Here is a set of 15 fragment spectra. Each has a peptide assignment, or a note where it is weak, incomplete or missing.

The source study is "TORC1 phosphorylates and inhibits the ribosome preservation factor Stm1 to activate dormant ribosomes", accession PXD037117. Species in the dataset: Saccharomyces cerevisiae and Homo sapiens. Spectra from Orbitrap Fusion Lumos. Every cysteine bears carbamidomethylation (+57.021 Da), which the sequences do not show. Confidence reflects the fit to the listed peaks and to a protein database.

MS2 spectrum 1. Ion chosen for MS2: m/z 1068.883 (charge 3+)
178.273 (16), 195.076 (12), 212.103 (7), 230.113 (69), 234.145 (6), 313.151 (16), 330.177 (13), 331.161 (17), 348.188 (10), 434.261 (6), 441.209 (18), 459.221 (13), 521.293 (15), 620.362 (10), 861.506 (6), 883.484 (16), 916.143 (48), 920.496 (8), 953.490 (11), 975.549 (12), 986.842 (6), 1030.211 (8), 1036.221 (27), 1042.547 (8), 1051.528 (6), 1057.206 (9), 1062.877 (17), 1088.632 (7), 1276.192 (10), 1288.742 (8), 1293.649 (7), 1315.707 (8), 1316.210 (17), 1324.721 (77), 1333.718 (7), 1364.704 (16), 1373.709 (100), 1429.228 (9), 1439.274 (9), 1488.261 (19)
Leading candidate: TQTQPPSHLLS[+79.9663]TSRSNTSLLNLQVSSLSK
Reliability: 25%
Other possibilities: TQTQPPSHLLSTSRS[+79.9663]NTSLLNLQVSSLSK, probability 20%; TQTQPPSHLLSTS[+79.9663]RSNTSLLNLQVSSLSK, probability 20%; TQTQPPSHLLST[+79.9663]SRSNTSLLNLQVSSLSK, probability 10%
Same sequence; the site is what is uncertain.
Labelled peaks, assuming the first: 212.103 [b2-H2O]; 230.113 [b2]; 234.145 [y2]; 313.151 [b3-H2O]; 331.161 [b3]; 434.261 [y4]; 441.209 [b4-H2O]; 459.221 [b4]; 521.293 [y5]; 620.362 [y6]; 861.506 [y8]; 975.549 [y9]; 1036.221 [precursor-H3PO4³⁺]; 1051.528 [y19²⁺]; 1062.877 [precursor-H2O³⁺]; 1088.632 [y10]; 1276.192 [y24-H3PO4²⁺]; 1288.742 [y12]; 1324.721 [y25-H3PO4²⁺]; 1364.704 [y25-H2O²⁺]; 1373.709 [y25²⁺]; 1429.228 [y26-NH3²⁺]; 1439.274 [y27-H3PO4²⁺]; 1488.261 [y27²⁺]

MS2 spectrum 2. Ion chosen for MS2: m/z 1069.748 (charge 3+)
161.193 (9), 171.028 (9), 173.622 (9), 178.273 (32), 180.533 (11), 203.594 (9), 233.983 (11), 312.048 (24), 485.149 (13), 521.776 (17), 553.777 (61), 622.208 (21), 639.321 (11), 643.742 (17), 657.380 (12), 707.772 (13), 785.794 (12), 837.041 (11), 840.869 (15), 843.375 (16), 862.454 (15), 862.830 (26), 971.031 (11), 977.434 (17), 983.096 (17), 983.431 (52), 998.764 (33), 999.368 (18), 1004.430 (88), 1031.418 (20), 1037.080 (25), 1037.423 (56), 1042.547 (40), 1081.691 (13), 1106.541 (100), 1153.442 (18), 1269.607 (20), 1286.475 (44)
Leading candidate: none found

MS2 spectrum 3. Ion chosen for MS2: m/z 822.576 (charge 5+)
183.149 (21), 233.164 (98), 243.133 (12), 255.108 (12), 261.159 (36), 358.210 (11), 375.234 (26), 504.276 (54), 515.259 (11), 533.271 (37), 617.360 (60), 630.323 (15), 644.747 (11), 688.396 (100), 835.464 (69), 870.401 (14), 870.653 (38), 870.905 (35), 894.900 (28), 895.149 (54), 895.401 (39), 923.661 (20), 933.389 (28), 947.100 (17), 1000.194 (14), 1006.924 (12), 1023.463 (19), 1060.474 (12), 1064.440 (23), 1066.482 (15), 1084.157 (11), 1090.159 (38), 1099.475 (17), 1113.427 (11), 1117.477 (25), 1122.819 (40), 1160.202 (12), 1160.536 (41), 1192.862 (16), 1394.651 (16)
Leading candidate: no confident match

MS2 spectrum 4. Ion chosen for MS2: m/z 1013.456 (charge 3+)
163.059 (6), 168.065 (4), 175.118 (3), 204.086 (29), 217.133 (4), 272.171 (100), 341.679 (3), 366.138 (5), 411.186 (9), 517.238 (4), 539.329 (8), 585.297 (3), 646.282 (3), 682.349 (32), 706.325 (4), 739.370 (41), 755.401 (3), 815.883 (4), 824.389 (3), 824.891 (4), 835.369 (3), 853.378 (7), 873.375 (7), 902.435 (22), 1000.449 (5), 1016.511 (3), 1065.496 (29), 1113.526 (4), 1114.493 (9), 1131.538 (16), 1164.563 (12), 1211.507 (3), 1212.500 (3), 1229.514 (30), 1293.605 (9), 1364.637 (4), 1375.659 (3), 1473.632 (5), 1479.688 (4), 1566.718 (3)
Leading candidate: RLSS[+79.9663]LSEFNDPFSNAEVYYGPPTDPR
Reliability: 50%
Other possibilities: RLS[+79.9663]SLSEFNDPFSNAEVYYGPPTDPR, probability 45%
Same sequence; the site is what is uncertain.
Labelled peaks, assuming the first: 175.118 [y1]; 272.171 [y2]; 341.679 [y6²⁺]; 411.186 [int PPTD]; 517.238 [int PFSNA]; 539.329 [b5-H3PO4]; 585.297 [y5]; 646.282 [int PFSNAE]; 682.349 [y6]; 706.325 [b6-H2O]; 739.370 [y7]; 755.401 [b7-H3PO4]; 824.389 [b15-H3PO4²⁺]; 824.891 [b15-H3PO4²⁺ 13C]; 835.369 [b7-H2O]; 853.378 [b7]; 873.375 [b15²⁺]; 902.435 [y8]; 1000.449 [b8]; 1016.511 [b9-H3PO4]; 1065.496 [y9]; 1114.493 [b9]; 1131.538 [b10-H3PO4]; 1164.563 [y10]; 1211.507 [b10-H2O]; 1212.500 [b10-NH3]; 1229.514 [b10]; 1293.605 [y11]; 1364.637 [y12]; 1375.659 [b12-H3PO4]; 1473.632 [b12]

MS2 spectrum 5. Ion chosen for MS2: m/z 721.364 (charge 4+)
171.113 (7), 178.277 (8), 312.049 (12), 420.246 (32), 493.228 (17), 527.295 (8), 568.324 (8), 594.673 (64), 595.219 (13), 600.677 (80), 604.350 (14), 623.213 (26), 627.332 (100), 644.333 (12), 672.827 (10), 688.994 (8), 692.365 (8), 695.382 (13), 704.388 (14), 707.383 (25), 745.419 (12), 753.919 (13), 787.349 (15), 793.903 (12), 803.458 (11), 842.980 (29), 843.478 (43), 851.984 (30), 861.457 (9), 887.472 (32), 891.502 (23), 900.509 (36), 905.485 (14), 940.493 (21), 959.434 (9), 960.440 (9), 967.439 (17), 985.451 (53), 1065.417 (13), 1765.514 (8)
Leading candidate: none found

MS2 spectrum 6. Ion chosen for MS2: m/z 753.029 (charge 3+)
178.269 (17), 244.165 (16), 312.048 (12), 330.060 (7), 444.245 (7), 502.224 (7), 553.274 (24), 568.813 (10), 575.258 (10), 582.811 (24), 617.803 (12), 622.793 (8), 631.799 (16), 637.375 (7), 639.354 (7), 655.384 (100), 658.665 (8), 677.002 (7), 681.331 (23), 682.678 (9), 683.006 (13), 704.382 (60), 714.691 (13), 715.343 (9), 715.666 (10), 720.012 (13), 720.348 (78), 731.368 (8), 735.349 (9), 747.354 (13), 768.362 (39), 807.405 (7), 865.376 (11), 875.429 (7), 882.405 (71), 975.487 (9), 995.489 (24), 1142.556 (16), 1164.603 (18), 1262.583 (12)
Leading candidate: unknown

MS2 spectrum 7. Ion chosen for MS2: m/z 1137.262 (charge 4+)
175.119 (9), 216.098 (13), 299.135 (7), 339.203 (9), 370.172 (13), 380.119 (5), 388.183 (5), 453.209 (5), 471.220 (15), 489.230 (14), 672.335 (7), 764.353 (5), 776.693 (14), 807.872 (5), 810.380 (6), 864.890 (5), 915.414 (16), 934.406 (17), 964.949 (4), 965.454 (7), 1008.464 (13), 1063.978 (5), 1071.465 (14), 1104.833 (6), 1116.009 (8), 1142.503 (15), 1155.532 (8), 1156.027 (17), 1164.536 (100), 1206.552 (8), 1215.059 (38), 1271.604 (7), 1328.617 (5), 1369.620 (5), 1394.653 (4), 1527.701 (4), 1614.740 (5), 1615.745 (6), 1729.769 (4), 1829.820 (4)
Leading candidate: not identified

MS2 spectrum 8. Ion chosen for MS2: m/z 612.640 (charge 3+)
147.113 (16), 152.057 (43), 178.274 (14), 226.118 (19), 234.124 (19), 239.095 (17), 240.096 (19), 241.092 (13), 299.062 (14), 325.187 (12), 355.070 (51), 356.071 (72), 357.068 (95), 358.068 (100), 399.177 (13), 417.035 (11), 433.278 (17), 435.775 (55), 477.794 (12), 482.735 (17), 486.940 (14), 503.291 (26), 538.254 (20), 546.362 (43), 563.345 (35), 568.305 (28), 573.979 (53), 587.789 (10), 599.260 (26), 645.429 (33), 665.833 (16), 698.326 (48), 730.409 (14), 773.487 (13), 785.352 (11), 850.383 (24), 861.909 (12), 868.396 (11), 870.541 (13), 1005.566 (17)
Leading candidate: NFHAEVST[+79.9663]PQVLSAKK
Reliability: 85%
Other possibilities: NFHAEVS[+79.9663]TPQVLSAKK, probability 15%
Same sequence; the site is what is uncertain.
Labelled peaks, assuming the first: 147.113 [y1]; 234.124 [a2]; 325.187 [int PQV]; 399.177 [b3]; 433.278 [y4]; 435.775 [y8²⁺]; 546.362 [y5]; 599.260 [b5]; 645.429 [y6]; 698.326 [b6]; 773.487 [y7]; 785.352 [b7]; 868.396 [b8-H3PO4]; 870.541 [y8]

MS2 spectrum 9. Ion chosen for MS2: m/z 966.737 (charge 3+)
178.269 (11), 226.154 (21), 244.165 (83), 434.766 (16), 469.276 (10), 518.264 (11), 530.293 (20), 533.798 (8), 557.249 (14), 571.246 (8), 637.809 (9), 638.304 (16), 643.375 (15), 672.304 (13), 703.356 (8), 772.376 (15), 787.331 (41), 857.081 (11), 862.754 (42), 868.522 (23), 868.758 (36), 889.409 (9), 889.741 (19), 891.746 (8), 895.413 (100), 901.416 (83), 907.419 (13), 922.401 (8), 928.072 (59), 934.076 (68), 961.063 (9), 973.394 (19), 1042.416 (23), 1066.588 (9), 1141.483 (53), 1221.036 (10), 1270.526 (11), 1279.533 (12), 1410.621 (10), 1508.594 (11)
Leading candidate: RANSNEDGES[+79.9663]VSS[+79.9663]IQES[+79.9663]PKISAQPK
Reliability: 65%
Other possibilities: RANSNEDGES[+79.9663]VS[+79.9663]SIQES[+79.9663]PKISAQPK, probability 30%
Same sequence; the site is what is uncertain.
Labelled peaks, assuming the first: 226.154 [y2-H2O]; 244.165 [y2]; 434.766 [y8²⁺]; 469.276 [y9-H3PO4²⁺]; 518.264 [y9²⁺]; 530.293 [y5]; 533.798 [y10-H3PO4²⁺]; 571.246 [b11-H3PO4²⁺]; 637.809 [y11-H2O²⁺]; 638.304 [y11-NH3²⁺]; 643.375 [y6]; 672.304 [b6]; 703.356 [y12²⁺]; 787.331 [b7]; 868.522 [y8]; 934.076 [precursor-H3PO4³⁺]; 961.063 [precursor-NH3³⁺]; 973.394 [b9]; 1042.416 [b10-H3PO4]; 1066.588 [y10-H3PO4]; 1141.483 [b11-H3PO4]; 1508.594 [b14-H3PO4]

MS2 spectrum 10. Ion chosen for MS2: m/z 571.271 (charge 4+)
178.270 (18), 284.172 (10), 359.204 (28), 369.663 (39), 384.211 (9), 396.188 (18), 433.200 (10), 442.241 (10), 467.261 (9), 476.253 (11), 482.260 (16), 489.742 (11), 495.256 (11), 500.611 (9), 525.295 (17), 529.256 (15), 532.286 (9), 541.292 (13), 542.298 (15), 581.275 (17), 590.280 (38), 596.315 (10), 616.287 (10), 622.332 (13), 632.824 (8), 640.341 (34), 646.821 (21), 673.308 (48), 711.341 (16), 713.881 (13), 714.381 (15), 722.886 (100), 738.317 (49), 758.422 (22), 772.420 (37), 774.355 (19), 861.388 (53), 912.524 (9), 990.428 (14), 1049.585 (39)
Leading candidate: KRSST[+79.9663]PQISNIESTGSGGMHK
Reliability: 60%
Other possibilities: KRSS[+79.9663]TPQISNIESTGSGGMHK, probability 20%; KRS[+79.9663]STPQISNIESTGSGGMHK, probability 15%
Same sequence; the site is what is uncertain.
Labelled peaks, assuming the first: 284.172 [y2]; 384.211 [b7-H3PO4²⁺]; 433.200 [b7²⁺]; 442.241 [b4-NH3]; 489.742 [b8²⁺]; 529.256 [y5]; 541.292 [b10-H3PO4²⁺]; 581.275 [b10-H2O²⁺]; 590.280 [b10²⁺]; 616.287 [y6]; 646.821 [b11²⁺]; 673.308 [y7]; 711.341 [b12²⁺]; 774.355 [y8]; 861.388 [y9]; 990.428 [y10]

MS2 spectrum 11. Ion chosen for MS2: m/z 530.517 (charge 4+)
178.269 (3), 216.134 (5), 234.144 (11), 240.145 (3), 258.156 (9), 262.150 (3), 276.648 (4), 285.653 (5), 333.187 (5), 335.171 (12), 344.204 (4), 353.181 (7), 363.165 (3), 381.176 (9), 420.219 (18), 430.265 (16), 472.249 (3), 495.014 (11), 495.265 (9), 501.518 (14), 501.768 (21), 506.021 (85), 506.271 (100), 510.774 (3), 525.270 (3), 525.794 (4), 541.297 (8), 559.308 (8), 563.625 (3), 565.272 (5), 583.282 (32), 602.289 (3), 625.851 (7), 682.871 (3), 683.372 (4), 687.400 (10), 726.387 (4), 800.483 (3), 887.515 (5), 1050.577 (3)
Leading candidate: RTS[+79.9663]KDSNSLYSLKEPVSK
Reliability: 80%
Other possibilities: RT[+79.9663]SKDSNSLYSLKEPVSK, probability 15%
Same sequence; the site is what is uncertain.
Labelled peaks, assuming the first: 216.134 [y2-H2O]; 234.144 [y2]; 240.145 [b2-H2O]; 258.156 [b2]; 285.653 [b5-H3PO4²⁺]; 344.204 [y6²⁺]; 430.265 [y4]; 506.021 [precursor-H3PO4⁴⁺]; 506.271 [precursor-H3PO4⁴⁺ 13C]; 525.794 [y9²⁺]; 541.297 [y5-H2O]; 559.308 [y5]; 625.851 [y11²⁺]; 682.871 [y12²⁺]; 683.372 [y12²⁺ 13C]; 687.400 [y6]; 726.387 [y13²⁺]; 800.483 [y7]; 887.515 [y8]; 1050.577 [y9]

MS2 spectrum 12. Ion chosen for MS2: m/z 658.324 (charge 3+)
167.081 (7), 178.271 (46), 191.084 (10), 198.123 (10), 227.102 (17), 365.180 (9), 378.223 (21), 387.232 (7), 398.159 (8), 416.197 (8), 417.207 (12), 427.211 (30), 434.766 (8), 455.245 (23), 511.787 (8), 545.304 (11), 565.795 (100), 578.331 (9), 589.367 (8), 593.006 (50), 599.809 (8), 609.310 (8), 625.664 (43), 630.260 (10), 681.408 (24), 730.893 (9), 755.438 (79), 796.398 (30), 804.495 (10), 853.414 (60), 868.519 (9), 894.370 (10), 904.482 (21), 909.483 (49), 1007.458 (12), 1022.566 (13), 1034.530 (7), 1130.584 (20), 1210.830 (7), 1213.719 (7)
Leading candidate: S[+79.9663]MSKPSPVLLPLKSNS[+79.9663]K
Reliability: 50%
Other possibilities: S[+79.9663]MSKPSPVLLPLKS[+79.9663]NSK, probability 20%; SMS[+79.9663]KPSPVLLPLKSNS[+79.9663]K, probability 15%; SMS[+79.9663]KPSPVLLPLKS[+79.9663]NSK, probability 5%
Same sequence; the site is what is uncertain.
Labelled peaks, assuming the first: 378.223 [y7-H3PO4²⁺]; 398.159 [b7²⁺]; 416.197 [b4-H3PO4]; 417.207 [y4-H3PO4]; 427.211 [y7²⁺]; 434.766 [y8-H3PO4²⁺]; 455.245 [b9-H3PO4²⁺]; 511.787 [b10-H3PO4²⁺]; 545.304 [y5-H3PO4]; 589.367 [y11-H3PO4²⁺]; 609.310 [b11²⁺]; 625.664 [precursor-H3PO4³⁺]; 681.408 [y13-H3PO4²⁺]; 755.438 [y7-H3PO4]; 796.398 [b8-H3PO4]; 853.414 [y7]; 868.519 [y8-H3PO4]; 894.370 [b8]; 909.483 [b9-H3PO4]; 1007.458 [b9]; 1022.566 [b10-H3PO4]

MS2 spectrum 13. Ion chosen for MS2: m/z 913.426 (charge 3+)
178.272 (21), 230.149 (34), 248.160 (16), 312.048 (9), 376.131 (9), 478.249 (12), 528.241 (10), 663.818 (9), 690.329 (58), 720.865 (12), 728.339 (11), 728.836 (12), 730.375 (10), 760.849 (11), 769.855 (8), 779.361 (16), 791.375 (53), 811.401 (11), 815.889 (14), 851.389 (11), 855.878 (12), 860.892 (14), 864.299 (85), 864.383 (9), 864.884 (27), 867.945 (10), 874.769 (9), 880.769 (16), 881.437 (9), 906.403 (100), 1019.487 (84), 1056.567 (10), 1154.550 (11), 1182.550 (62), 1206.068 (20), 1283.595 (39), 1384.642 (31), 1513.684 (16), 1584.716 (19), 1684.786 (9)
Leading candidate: TKS[+79.9663]GESTGKVVAETTYIDTPDTETK
Reliability: 45%
Other possibilities: TKSGES[+79.9663]TGKVVAETTYIDTPDTETK, probability 40%; TKSGEST[+79.9663]GKVVAETTYIDTPDTETK, probability 15%
Same sequence; the site is what is uncertain.
Labelled peaks, assuming the first: 230.149 [b2]; 248.160 [y2]; 478.249 [y4]; 528.241 [b10²⁺]; 690.329 [y6]; 728.339 [b14²⁺]; 728.836 [b14²⁺ 13C]; 769.855 [b15-H2O²⁺]; 791.375 [y7]; 811.401 [b16-H3PO4²⁺]; 851.389 [b16-H2O²⁺]; 867.945 [b17-H3PO4²⁺]; 880.769 [precursor-H3PO4³⁺]; 906.403 [y8]; 1019.487 [y9]; 1056.567 [b11-H3PO4]; 1154.550 [b11]; 1182.550 [y10]; 1206.068 [y23-H3PO4²⁺]; 1283.595 [y11]; 1384.642 [y12]; 1513.684 [y13]; 1584.716 [y14]

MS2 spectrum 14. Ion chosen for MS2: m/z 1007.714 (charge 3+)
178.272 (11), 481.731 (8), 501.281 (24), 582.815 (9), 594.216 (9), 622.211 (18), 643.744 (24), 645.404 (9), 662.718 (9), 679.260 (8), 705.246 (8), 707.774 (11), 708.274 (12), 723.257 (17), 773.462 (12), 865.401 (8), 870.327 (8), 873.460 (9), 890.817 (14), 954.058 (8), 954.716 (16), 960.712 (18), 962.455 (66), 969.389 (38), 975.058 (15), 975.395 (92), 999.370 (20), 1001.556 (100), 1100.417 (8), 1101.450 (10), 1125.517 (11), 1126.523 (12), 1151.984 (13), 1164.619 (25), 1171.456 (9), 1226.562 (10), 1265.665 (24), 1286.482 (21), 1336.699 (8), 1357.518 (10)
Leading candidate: unassigned

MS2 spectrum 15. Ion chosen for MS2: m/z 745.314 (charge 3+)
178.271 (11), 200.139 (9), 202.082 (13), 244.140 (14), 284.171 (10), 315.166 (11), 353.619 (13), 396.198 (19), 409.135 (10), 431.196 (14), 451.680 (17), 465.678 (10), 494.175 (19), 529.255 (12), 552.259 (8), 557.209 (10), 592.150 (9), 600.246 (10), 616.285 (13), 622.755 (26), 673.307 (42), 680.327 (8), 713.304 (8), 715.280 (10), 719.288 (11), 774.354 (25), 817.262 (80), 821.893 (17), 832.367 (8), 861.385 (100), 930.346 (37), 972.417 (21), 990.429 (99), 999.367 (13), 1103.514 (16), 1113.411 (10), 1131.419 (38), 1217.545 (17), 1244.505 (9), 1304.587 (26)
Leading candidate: RSS[+79.9663]T[+79.9663]PQISNIESTGSGGMHK
Reliability: 45%
Other possibilities: RS[+79.9663]ST[+79.9663]PQISNIESTGSGGMHK, probability 30%; RS[+79.9663]S[+79.9663]TPQISNIESTGSGGMHK, probability 20%
Same sequence; the site is what is uncertain.
Labelled peaks, assuming the first: 202.082 [int SN]; 244.140 [b2]; 284.171 [y2]; 315.166 [int ISN]; 409.135 [b6²⁺]; 431.196 [y9²⁺]; 465.678 [b7²⁺]; 494.175 [b4-H3PO4]; 529.255 [y5]; 552.259 [y11²⁺]; 557.209 [b9-H2O²⁺]; 592.150 [b4]; 616.285 [y6]; 622.755 [b10²⁺]; 673.307 [y7]; 719.288 [b6-H3PO4]; 774.354 [y8]; 817.262 [b6]; 821.893 [y16²⁺]; 832.367 [b7-H3PO4]; 861.385 [y9]; 930.346 [b7]; 972.417 [y10-H2O]; 990.429 [y10]; 999.367 [b8-H2O]; 1103.514 [y11]; 1113.411 [b9-H2O]; 1131.419 [b9]; 1217.545 [y12]; 1244.505 [b10]; 1304.587 [y13]